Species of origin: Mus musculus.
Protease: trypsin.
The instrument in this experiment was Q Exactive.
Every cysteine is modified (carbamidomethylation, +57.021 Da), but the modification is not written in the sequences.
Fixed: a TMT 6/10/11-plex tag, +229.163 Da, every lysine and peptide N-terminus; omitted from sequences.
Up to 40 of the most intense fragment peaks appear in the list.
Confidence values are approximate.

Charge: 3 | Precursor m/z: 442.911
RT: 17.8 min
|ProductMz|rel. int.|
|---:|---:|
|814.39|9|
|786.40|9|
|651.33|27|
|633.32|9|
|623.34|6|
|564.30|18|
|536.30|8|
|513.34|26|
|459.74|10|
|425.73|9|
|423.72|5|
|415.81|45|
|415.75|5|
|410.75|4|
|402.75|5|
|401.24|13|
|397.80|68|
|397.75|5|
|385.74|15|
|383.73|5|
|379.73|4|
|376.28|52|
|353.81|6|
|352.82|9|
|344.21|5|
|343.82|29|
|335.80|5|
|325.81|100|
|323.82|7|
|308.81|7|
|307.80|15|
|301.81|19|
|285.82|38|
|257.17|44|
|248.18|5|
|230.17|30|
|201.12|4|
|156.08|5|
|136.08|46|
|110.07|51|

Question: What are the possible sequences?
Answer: NGYSYHK
Estimated probability: 0.99

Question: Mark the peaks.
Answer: y1+ +K (376.28) | y2+ +H (513.34) | y2++ (257.17) | b1+ +N (344.21) | b2+ +G (401.24) | b3+ +Y (564.30) | b4+ +S (651.33) | b5+ +Y (814.39) | b4-H2O+ (633.32) | a3+ (536.30) | a4+ (623.34) | a5+ (786.40) | imm(H) (110.07) | imm(Y) (136.08) | tag ion (230.17)

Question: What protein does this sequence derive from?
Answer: Contactin-1 (Cntn1, P12960), residues 367 to 373.